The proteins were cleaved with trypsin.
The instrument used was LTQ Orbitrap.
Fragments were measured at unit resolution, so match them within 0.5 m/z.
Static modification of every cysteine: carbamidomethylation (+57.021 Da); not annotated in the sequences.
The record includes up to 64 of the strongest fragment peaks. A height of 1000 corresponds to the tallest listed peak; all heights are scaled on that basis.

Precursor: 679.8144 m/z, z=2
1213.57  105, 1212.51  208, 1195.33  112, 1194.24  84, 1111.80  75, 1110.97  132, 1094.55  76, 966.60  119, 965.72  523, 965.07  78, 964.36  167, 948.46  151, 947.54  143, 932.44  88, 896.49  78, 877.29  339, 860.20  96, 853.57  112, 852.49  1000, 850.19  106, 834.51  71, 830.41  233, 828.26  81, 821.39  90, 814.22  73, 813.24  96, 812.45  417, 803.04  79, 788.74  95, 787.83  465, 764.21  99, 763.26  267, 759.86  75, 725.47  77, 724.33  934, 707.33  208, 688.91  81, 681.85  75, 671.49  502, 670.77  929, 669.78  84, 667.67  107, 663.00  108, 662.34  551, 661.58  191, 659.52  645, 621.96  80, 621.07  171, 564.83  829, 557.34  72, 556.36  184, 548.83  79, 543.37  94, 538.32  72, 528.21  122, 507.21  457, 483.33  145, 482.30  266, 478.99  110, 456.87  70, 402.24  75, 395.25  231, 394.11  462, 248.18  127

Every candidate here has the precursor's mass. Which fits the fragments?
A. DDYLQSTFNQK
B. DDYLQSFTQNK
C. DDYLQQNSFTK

Answer: C

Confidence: 99%
Assigned peaks:
248.18: y2
394.11: b3
395.25: y3
482.30: y4
507.21: b4
564.83: y9(2+)
670.77: precursor-H2O(2+)
707.33: y6-NH3
724.33: y6
725.47: y6 iso1
763.26: b6
764.21: b6 iso1
834.51: y7-H2O
852.49: y7
853.57: y7 iso1
877.29: b7
948.46: y8-NH3
964.36: b8
1094.55: b9-NH3
1212.51: b10
1213.57: b10 iso1